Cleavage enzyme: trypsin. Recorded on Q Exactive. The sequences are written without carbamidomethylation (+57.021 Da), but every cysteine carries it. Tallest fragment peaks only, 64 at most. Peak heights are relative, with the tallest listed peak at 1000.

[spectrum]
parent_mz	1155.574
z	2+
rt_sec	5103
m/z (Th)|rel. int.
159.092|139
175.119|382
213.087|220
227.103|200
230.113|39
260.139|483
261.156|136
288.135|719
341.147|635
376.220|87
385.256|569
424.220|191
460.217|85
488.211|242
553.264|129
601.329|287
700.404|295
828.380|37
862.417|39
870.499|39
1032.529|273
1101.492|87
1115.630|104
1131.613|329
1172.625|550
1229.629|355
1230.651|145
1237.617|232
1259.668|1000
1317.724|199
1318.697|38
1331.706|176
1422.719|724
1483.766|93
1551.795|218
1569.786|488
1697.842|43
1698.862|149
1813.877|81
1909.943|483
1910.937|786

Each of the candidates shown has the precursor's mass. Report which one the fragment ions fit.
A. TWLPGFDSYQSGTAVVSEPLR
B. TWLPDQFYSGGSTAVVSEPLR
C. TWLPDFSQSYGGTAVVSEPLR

Choice B, TWLPDQFYSGGSTAVVSEPLR. In terms of matched b and y ions, the counts are 7 for A, 12 for B and 8 for C.

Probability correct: 0.99
Labelled peaks: y13 1259.668, y18 isotope 1910.937, y14 1422.719, b2 288.135, internal PDQ 341.147, y3 385.256, y12 1172.625, y15 1569.786, y18 1909.943, a2 260.139, y1 175.119, y6 700.404, y5 601.329, internal PDQF 488.211, internal PD 213.087, y15-H2O 1551.795, internal EP 227.103, W immonium 159.092, y16 1697.842, y8 870.499